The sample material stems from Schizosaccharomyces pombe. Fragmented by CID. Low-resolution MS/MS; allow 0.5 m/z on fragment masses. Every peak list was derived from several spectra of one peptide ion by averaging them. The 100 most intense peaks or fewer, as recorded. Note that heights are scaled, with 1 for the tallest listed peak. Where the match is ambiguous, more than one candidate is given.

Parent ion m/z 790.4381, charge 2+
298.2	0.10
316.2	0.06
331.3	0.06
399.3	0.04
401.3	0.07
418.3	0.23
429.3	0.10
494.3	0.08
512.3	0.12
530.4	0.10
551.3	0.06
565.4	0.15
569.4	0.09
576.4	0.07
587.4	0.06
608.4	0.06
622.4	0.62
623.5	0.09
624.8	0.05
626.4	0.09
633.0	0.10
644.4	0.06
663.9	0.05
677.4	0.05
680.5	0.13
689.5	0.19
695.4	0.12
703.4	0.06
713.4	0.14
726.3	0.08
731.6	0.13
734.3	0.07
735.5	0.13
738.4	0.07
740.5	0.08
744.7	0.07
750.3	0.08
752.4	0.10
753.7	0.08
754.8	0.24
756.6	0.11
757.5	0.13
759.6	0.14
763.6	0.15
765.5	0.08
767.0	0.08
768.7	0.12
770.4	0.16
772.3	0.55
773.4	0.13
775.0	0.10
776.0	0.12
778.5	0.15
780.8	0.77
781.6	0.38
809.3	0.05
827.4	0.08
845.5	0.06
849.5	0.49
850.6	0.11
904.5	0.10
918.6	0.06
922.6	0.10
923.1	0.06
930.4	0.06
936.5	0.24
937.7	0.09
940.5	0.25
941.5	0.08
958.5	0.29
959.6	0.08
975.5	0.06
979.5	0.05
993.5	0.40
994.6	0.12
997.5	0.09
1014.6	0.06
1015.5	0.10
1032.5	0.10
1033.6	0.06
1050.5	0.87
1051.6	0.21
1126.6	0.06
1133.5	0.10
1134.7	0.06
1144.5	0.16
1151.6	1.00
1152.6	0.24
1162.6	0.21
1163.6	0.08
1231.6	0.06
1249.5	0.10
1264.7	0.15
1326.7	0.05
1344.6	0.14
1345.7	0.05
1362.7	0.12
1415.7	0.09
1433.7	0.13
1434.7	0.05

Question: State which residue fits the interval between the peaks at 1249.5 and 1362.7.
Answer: Gap: 113.2 | Match: leucine or isoleucine (L/I) | Residue mass: 113.1

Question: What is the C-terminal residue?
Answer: Lysine, written K.

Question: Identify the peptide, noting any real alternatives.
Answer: TTLITGGSGGIGFSIAK
Estimated probability: 99%

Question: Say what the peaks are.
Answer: 1151.6 [y13] | 1050.5 [y12] | 622.4 [y6] | 849.5 [y9] | 993.5 [y11] | 958.5 [b11] | 940.5 [b11-H2O] | 936.5 [y10] | 1152.6 [y13+i] | 418.3 [y4] | 1051.6 [y12+i] | 1162.6 [b13] | 689.5 [y15(2+)] | 1144.5 [b13-H2O] | 770.4 [b9-H2O] | 1264.7 [y14] | 565.4 [y5] | 713.4 [b8-H2O] | 735.5 [y7] | 1433.7 [b16] | 1362.7 [b15] | 994.6 [y11+i] | 512.3 [b5-H2O] | 850.6 [y9+i] | 298.2 [b3-H2O] | 633.0 [y14(2+)] | 530.4 [b5] | 429.3 [b4] | 1015.5 [b12] | 1249.5 [b14] | 1032.5 [y12-H2O] | 997.5 [b12-H2O] | 623.5 [y6+i] | 569.4 [b6-H2O] | 626.4 [b7-H2O] | 1415.7 [b16-H2O] | 959.6 [b11+i] | 1163.6 [b13+i] | 941.5 [b11-H2O+i] | 827.4 [b10-H2O] | 576.4 [y13(2+)] | 918.6 [y10-H2O] | 845.5 [b10] | 587.4 [b6] | 1231.6 [b14-H2O] | 316.2 [b3] | 644.4 [b7] | 331.3 [y3] | 703.4 [a8] | 975.5 [y11-H2O] | 1434.7 [b16+i]